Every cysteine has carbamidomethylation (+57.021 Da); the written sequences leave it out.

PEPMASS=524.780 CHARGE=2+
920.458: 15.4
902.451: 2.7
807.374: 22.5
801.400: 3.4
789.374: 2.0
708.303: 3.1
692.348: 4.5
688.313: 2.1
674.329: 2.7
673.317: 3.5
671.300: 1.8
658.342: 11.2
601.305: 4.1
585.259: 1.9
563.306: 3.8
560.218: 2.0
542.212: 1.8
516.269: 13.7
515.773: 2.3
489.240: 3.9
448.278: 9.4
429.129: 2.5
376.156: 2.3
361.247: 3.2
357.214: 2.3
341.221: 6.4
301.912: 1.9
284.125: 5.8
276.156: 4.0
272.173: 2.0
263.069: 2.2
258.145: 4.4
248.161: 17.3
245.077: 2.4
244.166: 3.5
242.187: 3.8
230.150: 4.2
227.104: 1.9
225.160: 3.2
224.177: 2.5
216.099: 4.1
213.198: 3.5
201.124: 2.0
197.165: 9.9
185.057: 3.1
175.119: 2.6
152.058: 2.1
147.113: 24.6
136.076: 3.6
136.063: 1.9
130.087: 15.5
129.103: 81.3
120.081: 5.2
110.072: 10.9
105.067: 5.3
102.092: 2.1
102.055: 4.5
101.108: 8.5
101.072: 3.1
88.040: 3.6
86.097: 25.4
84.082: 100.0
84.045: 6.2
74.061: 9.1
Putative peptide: KLDEDSLTK
ID confidence: 0.99
Not ruled out: none
Modified residues: none
Formula: C44H77N11O18
Calculated monoisotopic mass: 1047.5448 Da
Intensity explained: 74%
Backbone bonds with an ion: 8 of 8
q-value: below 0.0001
Taxon: Homo sapiens
Matched peaks: K-17 immonium 84.082, y(1)-18 129.103, L/I immonium 86.097, y(1) 147.113, y(7) 807.374, y(2) 248.161, y(1)-17 130.087, y(8) 920.458, p-17^2+ 516.269, y(4) 448.278, T immonium 74.061, a(1) 101.108, E-18 immonium 84.045, y(6) 692.348, E immonium 102.055, y(2)-18 230.150, b(2) 242.187, y(5) 563.306, D immonium 88.040, b(7) 801.400, y(3) 361.247, b(2)-17 225.160, b(8) 902.451, b(2)-18 224.177, p-18^2+ 515.773, b(3) 357.214, b(6) 688.313

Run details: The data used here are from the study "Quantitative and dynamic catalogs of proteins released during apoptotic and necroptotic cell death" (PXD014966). The sample was prepared from Homo sapiens. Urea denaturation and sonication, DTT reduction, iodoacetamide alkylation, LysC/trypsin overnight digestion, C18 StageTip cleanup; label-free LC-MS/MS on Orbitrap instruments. Experimental condition: time: 7 h; method: label-free. Digestion: trypsin. The spectra were recorded with HCD fragmentation.